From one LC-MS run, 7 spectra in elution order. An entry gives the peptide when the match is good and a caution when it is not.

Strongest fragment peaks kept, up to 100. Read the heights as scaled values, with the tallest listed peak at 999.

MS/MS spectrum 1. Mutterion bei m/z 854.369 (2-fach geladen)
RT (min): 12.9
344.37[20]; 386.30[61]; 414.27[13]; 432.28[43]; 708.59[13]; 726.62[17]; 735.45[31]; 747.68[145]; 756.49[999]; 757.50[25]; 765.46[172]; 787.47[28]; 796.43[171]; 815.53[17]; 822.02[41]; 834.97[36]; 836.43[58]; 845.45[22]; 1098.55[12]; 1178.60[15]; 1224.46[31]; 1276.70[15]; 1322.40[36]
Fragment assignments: 386.30 b1+, 414.27 y3-H2O+, 432.28 y3+, 708.59 b5-H2O+, 726.62 b5+, 845.45 p-H2O++, 1178.60 b9-H3PO4+, 1224.46 y11-H3PO4+, 1276.70 b9+, 1322.40 y11+
Assignment: (tmt)-RPGSVS(ph)S(ph)TDQER
How sure: 35%
Also possible: (tmt)-RPGS(ph)VS(ph)STDQER (30%); (tmt)-RPGS(ph)VSS(ph)TDQER (15%)
The fragments leave the site open.

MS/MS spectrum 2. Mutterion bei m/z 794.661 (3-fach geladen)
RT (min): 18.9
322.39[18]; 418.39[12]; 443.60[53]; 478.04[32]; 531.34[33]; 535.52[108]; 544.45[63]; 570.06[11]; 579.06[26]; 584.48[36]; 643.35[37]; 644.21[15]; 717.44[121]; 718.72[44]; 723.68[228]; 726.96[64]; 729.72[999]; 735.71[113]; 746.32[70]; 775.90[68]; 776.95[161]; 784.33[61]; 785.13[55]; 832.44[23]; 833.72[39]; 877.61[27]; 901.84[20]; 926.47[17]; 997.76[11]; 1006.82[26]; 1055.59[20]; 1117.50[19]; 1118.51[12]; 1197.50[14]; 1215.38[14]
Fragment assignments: 443.60 b5++, 478.04 b6-H3PO4++, 531.34 y4+, 535.52 b7-H3PO4++, 579.06 b8-H3PO4++, 584.48 b7++, 717.44 y6+, 726.96 b10-H3PO4++, 775.90 b10++, 784.33 b11-H3PO4++, 832.44 y7+, 833.72 b11++, 877.61 b13-H3PO4++, 1055.59 b16-H3PO4++, 1117.50 y10-H3PO4+, 1118.51 y10-H3PO4+ isotope
Assignment: (tmt)-RQEIES(ph)DSES(ph)DGELQDR
How sure: 80%
Also possible: (tmt)-RQEIES(ph)DS(ph)ESDGELQDR (15%); (tmt)-RQEIESDS(ph)ES(ph)DGELQDR (5%)
The fragments leave the site open.
Taxon: Homo sapiens

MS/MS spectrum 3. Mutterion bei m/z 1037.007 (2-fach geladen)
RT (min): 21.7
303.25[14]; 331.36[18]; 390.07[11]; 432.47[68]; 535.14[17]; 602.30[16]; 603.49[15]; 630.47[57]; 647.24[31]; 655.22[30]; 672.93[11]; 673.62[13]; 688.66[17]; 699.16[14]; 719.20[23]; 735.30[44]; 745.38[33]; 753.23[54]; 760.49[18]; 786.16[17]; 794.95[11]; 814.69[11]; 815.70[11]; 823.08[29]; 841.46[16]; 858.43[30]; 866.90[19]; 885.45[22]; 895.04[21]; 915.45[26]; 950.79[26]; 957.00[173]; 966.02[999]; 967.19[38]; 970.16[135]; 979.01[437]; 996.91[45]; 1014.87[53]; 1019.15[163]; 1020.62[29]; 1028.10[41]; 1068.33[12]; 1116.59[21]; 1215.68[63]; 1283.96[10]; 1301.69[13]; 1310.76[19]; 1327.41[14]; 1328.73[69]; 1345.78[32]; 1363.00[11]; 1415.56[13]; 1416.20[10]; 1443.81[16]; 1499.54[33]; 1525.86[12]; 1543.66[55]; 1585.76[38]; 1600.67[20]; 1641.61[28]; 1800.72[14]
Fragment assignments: 303.25 a1+, 432.47 b2+, 647.24 y6-H3PO4+, 745.38 y6+, 760.49 y7-H3PO4+, 823.08 y16-H3PO4++, 858.43 y7+, 915.45 b7+, 1028.10 p-H2O++, 1116.59 b9+, 1215.68 b10+, 1310.76 b11-H2O+, 1345.78 y13-H3PO4+, 1585.76 b14-H3PO4+
Assignment: (tmt)-TTPTPSTNSVLSTS(ph)TNR
How sure: 60%
Also possible: (tmt)-TTPTPSTNSVLS(ph)TSTNR (25%); (tmt)-TTPTPSTNSVLST(ph)STNR (15%)
The fragments leave the site open.
Taxon: Homo sapiens

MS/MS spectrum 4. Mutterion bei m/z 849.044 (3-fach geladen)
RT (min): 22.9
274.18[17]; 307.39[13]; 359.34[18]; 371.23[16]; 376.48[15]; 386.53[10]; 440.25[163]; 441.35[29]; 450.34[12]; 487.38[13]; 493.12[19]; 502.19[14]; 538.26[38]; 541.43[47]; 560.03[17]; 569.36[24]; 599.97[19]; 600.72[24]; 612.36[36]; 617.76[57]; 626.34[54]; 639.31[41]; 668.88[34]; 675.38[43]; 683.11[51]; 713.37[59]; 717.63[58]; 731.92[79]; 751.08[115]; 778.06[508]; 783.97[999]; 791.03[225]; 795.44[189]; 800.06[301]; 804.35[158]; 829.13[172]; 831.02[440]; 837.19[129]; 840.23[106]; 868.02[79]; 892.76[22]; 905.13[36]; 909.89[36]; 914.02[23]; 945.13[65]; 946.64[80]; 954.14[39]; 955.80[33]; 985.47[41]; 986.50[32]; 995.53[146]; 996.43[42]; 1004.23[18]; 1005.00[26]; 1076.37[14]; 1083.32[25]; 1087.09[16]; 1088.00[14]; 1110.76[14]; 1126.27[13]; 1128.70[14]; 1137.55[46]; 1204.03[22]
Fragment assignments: 440.25 y4-H3PO4+, 538.26 y4+, 541.43 y5-H3PO4+, 612.36 y6-H3PO4+, 617.76 b9++, 626.34 b10-H3PO4++, 639.31 y5+, 675.38 b10++, 683.11 b11-H3PO4++, 713.37 y7-H3PO4+, 731.92 b11++, 868.02 b14++, 905.13 b16-H3PO4++, 954.14 b16++, 955.80 b17-H3PO4++, 985.47 y10-H3PO4+, 986.50 y10-H3PO4+ isotope, 995.53 b17-H2O++, 1083.32 y10+
Assignment: (tmt)-EAGLS(ph)QSHDDLSNATATPS(ph)VR
How sure: 55%
Also possible: (tmt)-EAGLSQS(ph)HDDLSNATATPS(ph)VR (35%)
The fragments leave the site open.
Taxon: Homo sapiens

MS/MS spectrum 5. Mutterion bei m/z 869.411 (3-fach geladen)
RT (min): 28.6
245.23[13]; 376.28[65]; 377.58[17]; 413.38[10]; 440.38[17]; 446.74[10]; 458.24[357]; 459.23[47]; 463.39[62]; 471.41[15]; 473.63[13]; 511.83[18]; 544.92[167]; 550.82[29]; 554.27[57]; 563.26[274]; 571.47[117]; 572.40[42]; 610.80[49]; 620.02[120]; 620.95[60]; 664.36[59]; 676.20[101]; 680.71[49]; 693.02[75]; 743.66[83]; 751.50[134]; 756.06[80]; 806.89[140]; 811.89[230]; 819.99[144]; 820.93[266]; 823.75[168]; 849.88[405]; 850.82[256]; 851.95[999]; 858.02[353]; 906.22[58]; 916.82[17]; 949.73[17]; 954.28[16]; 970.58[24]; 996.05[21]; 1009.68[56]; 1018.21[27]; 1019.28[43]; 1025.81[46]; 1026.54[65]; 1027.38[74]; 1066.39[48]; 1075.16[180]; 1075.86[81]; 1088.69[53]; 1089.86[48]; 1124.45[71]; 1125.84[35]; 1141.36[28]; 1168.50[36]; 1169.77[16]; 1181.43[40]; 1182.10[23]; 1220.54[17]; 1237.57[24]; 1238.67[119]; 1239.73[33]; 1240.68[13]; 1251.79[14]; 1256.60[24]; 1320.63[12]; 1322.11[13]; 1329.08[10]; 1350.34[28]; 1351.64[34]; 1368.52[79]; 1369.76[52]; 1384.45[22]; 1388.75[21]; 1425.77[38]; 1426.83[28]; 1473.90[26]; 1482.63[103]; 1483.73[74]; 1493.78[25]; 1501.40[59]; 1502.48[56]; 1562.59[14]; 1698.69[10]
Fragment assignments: 458.24 y4+, 459.23 y4+ isotope, 554.27 y5-NH3+, 563.26 y10++, 571.47 y5+, 572.40 y5+ isotope, 620.02 y12++, 664.36 b13-H3PO4++, 676.20 y13++ or b12-H2O++, 693.02 b14-H3PO4++, 1027.38 y9+, 1075.16 b20++, 1124.45 y10+, 1168.50 b10+, 1181.43 y11+, 1237.57 b11-H2O+, 1238.67 y12+, 1239.73 y12+ isotope, 1351.64 y13+, 1368.52 b12+, 1425.77 b13+, 1426.83 b13+ isotope, 1482.63 b14+, 1483.73 b14+ isotope
Assignment: (tmt)-LGADGAGS(ph)TESLGGPPETELPEGR
How sure: 50%
Also possible: (tmt)-LGADGAGSTES(ph)LGGPPETELPEGR (30%); (tmt)-LGADGAGST(ph)ESLGGPPETELPEGR (10%)
The fragments leave the site open.
Taxon: Homo sapiens

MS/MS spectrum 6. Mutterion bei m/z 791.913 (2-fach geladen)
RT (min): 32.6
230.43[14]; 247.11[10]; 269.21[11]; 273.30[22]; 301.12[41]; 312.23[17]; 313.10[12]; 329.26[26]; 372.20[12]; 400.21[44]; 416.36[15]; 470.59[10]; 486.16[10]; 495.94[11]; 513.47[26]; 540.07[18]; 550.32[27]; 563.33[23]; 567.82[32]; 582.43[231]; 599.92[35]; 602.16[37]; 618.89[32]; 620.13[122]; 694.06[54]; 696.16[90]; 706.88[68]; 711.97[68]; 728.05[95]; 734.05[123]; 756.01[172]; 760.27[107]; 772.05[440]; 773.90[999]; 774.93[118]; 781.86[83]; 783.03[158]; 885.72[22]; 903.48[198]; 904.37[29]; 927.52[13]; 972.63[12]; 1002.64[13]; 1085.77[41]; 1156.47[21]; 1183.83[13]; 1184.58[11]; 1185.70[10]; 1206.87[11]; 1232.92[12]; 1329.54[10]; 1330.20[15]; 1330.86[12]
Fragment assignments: 273.30 a1+, 301.12 b1+, 329.26 y3+, 400.21 b2+, 513.47 b3+, 563.33 y5+, 582.43 b4-H3PO4+, 760.27 b5-NH3+, 783.03 p-H2O++, 903.48 y9+, 904.37 y9+ isotope, 1085.77 y11-H3PO4+, 1156.47 b10-H3PO4+, 1184.58 y12-H3PO4+, 1185.70 y12-H3PO4+ isotope
Assignment: (tmt)-AVLS(ph)PGSVFSPGR
How sure: 98%
Explained intensity: 26%
Taxon: Homo sapiens

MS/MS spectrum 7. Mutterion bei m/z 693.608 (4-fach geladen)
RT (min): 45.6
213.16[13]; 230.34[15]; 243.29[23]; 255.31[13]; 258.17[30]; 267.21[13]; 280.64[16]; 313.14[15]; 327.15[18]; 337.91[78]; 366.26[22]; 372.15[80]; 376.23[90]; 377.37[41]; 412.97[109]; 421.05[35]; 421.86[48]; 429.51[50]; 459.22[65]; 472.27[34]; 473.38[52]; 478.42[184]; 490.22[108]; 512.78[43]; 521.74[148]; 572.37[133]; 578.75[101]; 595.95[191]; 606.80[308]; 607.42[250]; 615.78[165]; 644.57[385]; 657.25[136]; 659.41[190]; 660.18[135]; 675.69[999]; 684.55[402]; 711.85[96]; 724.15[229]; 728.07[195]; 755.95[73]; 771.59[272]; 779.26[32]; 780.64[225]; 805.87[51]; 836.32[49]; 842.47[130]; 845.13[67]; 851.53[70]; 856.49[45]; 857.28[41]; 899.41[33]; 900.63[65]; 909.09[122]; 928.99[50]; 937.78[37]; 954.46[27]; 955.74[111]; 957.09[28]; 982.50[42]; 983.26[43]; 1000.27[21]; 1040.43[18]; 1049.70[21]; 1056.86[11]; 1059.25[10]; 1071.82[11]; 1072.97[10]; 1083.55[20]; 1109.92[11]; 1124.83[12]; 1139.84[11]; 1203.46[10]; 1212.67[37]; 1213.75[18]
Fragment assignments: 337.91 y4++, 376.23 y1+, 429.51 y6-H3PO4++, 478.42 y6++ or b7++, 490.22 y2+, 521.74 y7++, 572.37 y8++, 606.80 b9++ or b15+++, 615.78 y9++, 659.41 y10++, 684.55 b4+, 724.15 y11++, 728.07 b11++, 771.59 b5+ or b12++, 780.64 y12++, 842.47 b6+, 845.13 y13++, 909.09 y14++ or b15++, 937.78 b7-H2O+, 955.74 b7+, 1083.55 b8+
Assignment: (tmt)-ELLVSALQELESSTSNS(ph)PSNK(tmt)
How sure: 50%
Also possible: (tmt)-ELLVSALQELESS(ph)TSNSPSNK(tmt) (20%); (tmt)-ELLVSALQELESSTS(ph)NSPSNK(tmt) (10%); (tmt)-ELLVSALQELES(ph)STSNSPSNK(tmt) (10%)
The fragments leave the site open.
Taxon: Homo sapiens

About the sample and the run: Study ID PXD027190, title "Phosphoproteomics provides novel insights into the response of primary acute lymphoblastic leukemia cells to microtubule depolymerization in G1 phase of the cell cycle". This sample is of Homo sapiens origin. Sample conditions: strain: ALL-5 primary acute lymphoblastic leukemia cells; material: cells (G1 phase, elutriated); health: acute lymphoblastic leukemia; medium: Iscove's Modified Dulbecco's Medium with supplements; extract: phosphopeptide enriched (TiO2 and Fe-NTA). Protease used: trypsin. Run on Orbitrap Fusion Lumos. Low-resolution MS/MS; allow 0.5 m/z on fragment masses.